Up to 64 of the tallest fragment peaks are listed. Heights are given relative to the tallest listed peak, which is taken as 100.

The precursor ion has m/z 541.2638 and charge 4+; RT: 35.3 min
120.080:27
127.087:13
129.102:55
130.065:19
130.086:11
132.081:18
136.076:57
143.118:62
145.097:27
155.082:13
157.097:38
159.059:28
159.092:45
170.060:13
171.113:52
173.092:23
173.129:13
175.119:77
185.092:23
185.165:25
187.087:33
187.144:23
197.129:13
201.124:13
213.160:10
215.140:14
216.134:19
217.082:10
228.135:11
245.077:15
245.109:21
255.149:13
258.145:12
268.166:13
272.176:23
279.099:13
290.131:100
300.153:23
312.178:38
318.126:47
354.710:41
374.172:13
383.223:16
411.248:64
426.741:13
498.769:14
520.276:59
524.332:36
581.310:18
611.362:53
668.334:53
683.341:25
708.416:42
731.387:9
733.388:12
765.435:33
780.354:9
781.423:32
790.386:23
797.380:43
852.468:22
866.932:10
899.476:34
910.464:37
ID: MWISKQEYDESGPSIVHR [99%]
Mods: none | Error: -0.1 ppm | Explained intensity: 38% | Backbone bonds with an ion: 9 of 17 | Precursor neutral mass: 2161.026 Da | Peptide ends: one end was not made by the enzyme | Stretches of unproven order: M1-W2, I3-E10
What each peak is:
120.080:27 <unknown>
127.087:13 <unknown>
129.102:55 <unknown>
130.065:19 <unknown>
130.086:11 <unknown>
132.081:18 <unknown>
136.076:57 <imm(Y)>
143.118:62 <unknown>
145.097:27 <unknown>
155.082:13 <unknown>
157.097:38 <unknown>
159.059:28 <unknown>
159.092:45 <imm(W)>
170.060:13 <unknown>
171.113:52 <unknown>
173.092:23 <unknown>
173.129:13 <unknown>
175.119:77 <y(1)>
185.092:23 <unknown>
185.165:25 <unknown>
187.087:33 <unknown>
187.144:23 <unknown>
197.129:13 <unknown>
201.124:13 <unknown>
213.160:10 <unknown>
215.140:14 <unknown>
216.134:19 <unknown>
217.082:10 <unknown>
228.135:11 <unknown>
245.077:15 <unknown>
245.109:21 <unknown>
255.149:13 <unknown>
258.145:12 <unknown>
268.166:13 <unknown>
272.176:23 <unknown>
279.099:13 <unknown>
290.131:100 <a(2)>
300.153:23 <unknown>
312.178:38 <y(2)>
318.126:47 <b(2)>
354.710:41 <y(6)++>
374.172:13 <unknown>
383.223:16 <y(7)++>
411.248:64 <y(3)>
426.741:13 <y(8)++>
498.769:14 <unknown>
520.276:59 <unknown>
524.332:36 <y(4)>
581.310:18 <unknown>
611.362:53 <y(5)>
668.334:53 <unknown>
683.341:25 <unknown>
708.416:42 <y(6)>
731.387:9 <unknown>
733.388:12 <unknown>
765.435:33 <y(7)>
780.354:9 <unknown>
781.423:32 <unknown>
790.386:23 <unknown>
797.380:43 <unknown>
852.468:22 <y(8)>
866.932:10 <unknown>
899.476:34 <unknown>
910.464:37 <unknown>

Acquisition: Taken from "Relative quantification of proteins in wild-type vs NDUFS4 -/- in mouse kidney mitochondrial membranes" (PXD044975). Organism(s): Mus musculus. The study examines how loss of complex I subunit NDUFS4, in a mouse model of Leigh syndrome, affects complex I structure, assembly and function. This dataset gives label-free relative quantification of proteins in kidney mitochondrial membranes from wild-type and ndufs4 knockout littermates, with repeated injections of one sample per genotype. Recorded for this sample: material: kidney mitochondrial membranes; genotype: wild type; health: healthy; time: age 4-5 weeks. Protease for the digest: trypsin. These are HCD spectra acquired on Q Exactive HF.